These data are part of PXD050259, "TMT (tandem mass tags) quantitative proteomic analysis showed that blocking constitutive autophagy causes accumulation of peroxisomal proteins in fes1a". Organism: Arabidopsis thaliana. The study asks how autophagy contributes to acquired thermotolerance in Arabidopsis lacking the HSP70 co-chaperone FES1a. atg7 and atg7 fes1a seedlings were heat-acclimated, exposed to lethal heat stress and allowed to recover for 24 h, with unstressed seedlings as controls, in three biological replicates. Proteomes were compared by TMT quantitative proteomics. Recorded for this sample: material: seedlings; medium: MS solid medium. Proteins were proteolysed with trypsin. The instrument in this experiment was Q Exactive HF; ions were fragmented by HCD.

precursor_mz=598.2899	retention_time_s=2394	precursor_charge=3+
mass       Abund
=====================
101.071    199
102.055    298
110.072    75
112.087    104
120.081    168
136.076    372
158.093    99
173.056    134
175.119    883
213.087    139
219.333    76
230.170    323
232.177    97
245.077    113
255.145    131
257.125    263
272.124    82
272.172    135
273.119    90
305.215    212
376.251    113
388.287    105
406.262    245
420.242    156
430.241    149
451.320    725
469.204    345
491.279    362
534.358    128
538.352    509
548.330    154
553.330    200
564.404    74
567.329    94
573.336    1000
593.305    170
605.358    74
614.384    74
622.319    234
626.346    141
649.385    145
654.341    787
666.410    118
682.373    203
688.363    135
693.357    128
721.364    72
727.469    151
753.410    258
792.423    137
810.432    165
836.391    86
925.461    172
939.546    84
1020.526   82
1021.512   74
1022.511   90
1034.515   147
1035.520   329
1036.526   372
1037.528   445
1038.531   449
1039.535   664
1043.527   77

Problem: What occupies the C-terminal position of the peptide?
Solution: R, arginine.

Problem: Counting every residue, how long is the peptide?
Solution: 12 amino acid residues.

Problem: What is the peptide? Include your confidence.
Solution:
#1 [TMTpro]-TFEQM[Oxidation]DQYGTPR | 99%

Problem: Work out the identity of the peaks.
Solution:
* 175.119 = y1
* 272.172 = y2
* 430.241 = y4
* 593.305 = y5
* 721.364 = y6
* 836.391 = y7
* 406.262 = b1
* 553.330 = b2
* 682.373 = b3
* 810.432 = b4
* 158.093 = y1-NH3
* 255.145 = y2-NH3
* 792.423 = b4-H2O
* 101.071 = imm Q
* 102.055 = imm E
* 112.087 = imm R-NH3
* 120.081 = imm F
* 136.076 = imm Y
* 305.215 = cleaved tag
Probable second peptide in the scan: [TMTpro]-DAYVGDEAQSK[TMTpro], 3+, precursor 597.65. Ions: y1 451.320, b2 491.279, y2 538.352, b3 654.341, y3 666.410, b4 753.410, b6 925.461